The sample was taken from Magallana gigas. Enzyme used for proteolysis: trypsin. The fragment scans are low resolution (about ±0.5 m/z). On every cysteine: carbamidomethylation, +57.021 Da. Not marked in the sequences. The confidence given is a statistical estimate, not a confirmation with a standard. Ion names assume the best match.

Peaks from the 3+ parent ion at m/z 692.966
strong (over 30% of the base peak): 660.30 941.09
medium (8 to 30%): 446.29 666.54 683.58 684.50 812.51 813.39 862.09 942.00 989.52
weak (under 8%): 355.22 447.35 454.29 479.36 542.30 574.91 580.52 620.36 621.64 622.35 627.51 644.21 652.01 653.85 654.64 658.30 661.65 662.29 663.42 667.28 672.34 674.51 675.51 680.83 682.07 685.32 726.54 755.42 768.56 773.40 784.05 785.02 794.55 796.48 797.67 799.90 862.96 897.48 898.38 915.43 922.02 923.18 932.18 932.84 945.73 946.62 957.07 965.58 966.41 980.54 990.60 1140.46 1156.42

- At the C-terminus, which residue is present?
  K (lysine).

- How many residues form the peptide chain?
  Its length is 18 residues.

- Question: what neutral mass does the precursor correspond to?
  2075.876 Da = 3 × (m/z − 1.00728).

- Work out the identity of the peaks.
  580.52 y9++ | 726.54 y11++ +EY | 784.05 y12++ +D | 812.51 y13++ +G | 862.09 y14++ +V | 897.48 y15++ +A | 941.09 y16++ +S | 989.52 y17++ +P | 660.30 y17+++ | 915.43 b16++

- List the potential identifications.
  VPSAVGDEYSDYDHMYTK
Assignment confidence: 0.99

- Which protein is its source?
  Neutral and basic amino acid transport protein rBAT (CGI_10008705, K1PSG6), residues 301 to 318; the same sequence is also encoded elsewhere (other genes: 3).